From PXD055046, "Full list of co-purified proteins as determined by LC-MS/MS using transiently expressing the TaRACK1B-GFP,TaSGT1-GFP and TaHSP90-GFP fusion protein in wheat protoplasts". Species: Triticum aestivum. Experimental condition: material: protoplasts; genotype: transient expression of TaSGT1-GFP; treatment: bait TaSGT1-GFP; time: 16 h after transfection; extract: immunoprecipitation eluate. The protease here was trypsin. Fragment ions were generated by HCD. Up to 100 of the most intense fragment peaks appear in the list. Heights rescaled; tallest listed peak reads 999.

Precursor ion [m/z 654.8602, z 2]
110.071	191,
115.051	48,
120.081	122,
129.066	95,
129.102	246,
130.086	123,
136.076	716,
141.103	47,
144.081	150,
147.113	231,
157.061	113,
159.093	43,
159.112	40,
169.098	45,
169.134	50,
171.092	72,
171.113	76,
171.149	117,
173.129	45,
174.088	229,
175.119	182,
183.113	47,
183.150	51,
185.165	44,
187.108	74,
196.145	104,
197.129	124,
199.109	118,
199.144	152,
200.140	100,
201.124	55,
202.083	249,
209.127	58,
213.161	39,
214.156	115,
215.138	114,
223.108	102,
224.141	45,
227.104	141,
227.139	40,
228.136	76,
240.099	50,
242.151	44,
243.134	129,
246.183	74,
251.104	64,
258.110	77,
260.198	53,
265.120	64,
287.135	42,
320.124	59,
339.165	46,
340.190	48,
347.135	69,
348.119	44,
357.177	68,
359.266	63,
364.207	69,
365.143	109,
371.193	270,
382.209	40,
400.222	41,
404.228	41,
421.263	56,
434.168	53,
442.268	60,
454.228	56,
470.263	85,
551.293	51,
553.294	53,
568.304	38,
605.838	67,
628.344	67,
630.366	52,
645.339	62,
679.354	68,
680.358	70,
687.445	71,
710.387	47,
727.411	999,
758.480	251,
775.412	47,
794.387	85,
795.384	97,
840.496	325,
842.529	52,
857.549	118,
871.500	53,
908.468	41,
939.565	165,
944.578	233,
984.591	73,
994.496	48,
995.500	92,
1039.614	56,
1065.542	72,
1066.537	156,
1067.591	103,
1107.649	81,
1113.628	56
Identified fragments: 129.102 y1-H2O; 130.086 y1-NH3; 136.076 Imm-Y; 147.113 y1; 174.088 a2; 202.083 b2; 246.183 y2; 287.135 ANT internal; 347.135 b3-H2O; 348.119 b3-NH3; 359.266 y3; 365.143 b3; 400.222 ANTL internal; 434.168 b4-H2O; 442.268 NTLL internal; 687.445 y6; 758.480 y7; 857.549 y8; 944.578 y9; 1107.649 y10
Candidate: NSYSVANTLLVK (0.99)
Mods: none; Molecular formula: C58H97N15O19; Calculated mass: 1307.7085 Da; Precursor error: -2.0 ppm; Intensity explained: 29%